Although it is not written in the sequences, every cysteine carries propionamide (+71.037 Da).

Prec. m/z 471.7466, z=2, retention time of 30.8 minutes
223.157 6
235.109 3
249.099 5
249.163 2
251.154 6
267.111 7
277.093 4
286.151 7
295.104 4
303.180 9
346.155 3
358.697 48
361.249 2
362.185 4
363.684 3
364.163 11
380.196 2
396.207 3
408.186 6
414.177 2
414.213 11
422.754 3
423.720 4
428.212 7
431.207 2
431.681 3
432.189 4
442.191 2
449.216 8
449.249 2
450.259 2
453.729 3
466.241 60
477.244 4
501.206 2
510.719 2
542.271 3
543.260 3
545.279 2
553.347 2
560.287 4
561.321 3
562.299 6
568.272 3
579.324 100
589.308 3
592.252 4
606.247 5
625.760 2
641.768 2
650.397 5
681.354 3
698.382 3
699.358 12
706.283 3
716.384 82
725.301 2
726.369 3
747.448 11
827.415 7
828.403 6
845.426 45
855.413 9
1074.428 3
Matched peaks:
m/z 303.180: y2 +QR
m/z 466.241: y3 +Y
m/z 579.324: y4 +L
m/z 716.384: y5 +H
m/z 358.697: y5++
m/z 845.426: y6 +E
m/z 364.163: b3 +PEH
m/z 477.244: b4 +L
m/z 286.151: y2-NH3
m/z 449.216: y3-NH3
m/z 562.299: y4-NH3
m/z 699.358: y5-NH3
m/z 827.415: y6-H2O
m/z 828.403: y6-NH3
m/z 414.213: y6-H2O++
m/z 346.155: b3-H2O
m/z 449.249: a4
m/z 249.099: internal-EH-H2O
m/z 267.111: internal-EH
m/z 362.185: internal-EHL-H2O
m/z 380.196: internal-EHL
m/z 542.271: internal-HLYQ
m/z 543.260: internal-EHLY
First choice: PEHLYQR
Confidence: 99%
Theoretical neutral mass: 941.4719 Da
Mass error: +7.1 ppm
Share of listed intensity explained: 75%
Cleavages seen: 5 of 6
From protein: Dihydropyrimidinase-related protein 1 (CRMP1, Q14194)
Protein positions: 475-481

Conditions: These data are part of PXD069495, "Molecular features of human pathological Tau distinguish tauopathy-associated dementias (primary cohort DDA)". Origin (species): Homo sapiens. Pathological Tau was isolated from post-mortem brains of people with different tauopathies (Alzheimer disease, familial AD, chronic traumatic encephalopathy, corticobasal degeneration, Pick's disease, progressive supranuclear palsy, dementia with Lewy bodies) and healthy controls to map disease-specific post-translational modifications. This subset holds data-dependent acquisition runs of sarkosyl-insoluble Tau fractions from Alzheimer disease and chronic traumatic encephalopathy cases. Experimental condition: material: cerebral cortex; clinical group: chronic traumatic encephalopathy; extract: sarkosyl-insoluble fraction. Proteins were cut into peptides with trypsin. Source instrument: timsTOF Pro.